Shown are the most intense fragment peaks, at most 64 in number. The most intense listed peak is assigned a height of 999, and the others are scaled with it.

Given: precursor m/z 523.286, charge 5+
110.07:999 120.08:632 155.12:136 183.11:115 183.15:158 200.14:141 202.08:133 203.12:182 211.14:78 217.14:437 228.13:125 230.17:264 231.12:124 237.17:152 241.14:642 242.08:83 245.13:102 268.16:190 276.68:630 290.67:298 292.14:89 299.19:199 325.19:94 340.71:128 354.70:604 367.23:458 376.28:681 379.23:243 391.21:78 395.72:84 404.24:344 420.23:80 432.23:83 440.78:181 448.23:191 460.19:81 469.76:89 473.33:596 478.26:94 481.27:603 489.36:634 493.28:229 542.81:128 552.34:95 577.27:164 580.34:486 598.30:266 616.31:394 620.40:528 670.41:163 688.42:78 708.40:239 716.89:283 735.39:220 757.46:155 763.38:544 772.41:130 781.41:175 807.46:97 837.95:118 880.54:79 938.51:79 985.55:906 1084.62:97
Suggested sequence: (tmt)-HNVQVMIEGPGHVPMHMIK(tmt)
Confidence: firm, 99%
Modified residues: a TMT 6/10/11-plex tag on the N-terminus and a TMT 6/10/11-plex tag on K19
Bonds covered: 14 of 18
Observed mass: 2611.394 Da
Order taken from the database: G9-H12, P14-M15
Assignments: H immonium at 110.07, int VQ-CO at 200.14, int VM-CO at 203.12, int MI-CO at 217.14, int VQ at 228.13, cleaved tag at 230.17, int VM at 231.12, b2++ at 241.14, int MI at 245.13, b3++ at 290.67, int PGH at 292.14, b4++ at 354.70, b1 at 367.23, y1 at 376.28, y4++ at 379.23, int PGHV at 391.21, b5-NH3++ at 395.72, b5++ at 404.24, b6++ at 469.76, y11+++ at 478.26, b2 at 481.27, y2 at 489.36, y6++ at 493.28, y7++ at 542.81, a3 at 552.34, b3 at 580.34, y3 at 620.40, b4 at 708.40, y11++ at 716.89, y4 at 757.46, y12-H2O++ at 772.41, y12++ at 781.41, b5 at 807.46, y13++ at 837.95, b6 at 938.51, y6 at 985.55, y7 at 1084.62

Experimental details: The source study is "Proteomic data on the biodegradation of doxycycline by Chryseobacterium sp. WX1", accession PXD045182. Biological source: Chryseobacterium sp. P567. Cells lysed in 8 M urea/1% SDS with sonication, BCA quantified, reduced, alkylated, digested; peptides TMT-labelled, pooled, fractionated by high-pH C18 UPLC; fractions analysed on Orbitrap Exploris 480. Sample details: strain: WX1; material: cells; time: 24 h; medium: doxycycline degradation medium. Protease used: trypsin. Instrument = Orbitrap Exploris 480; fragmentation = HCD.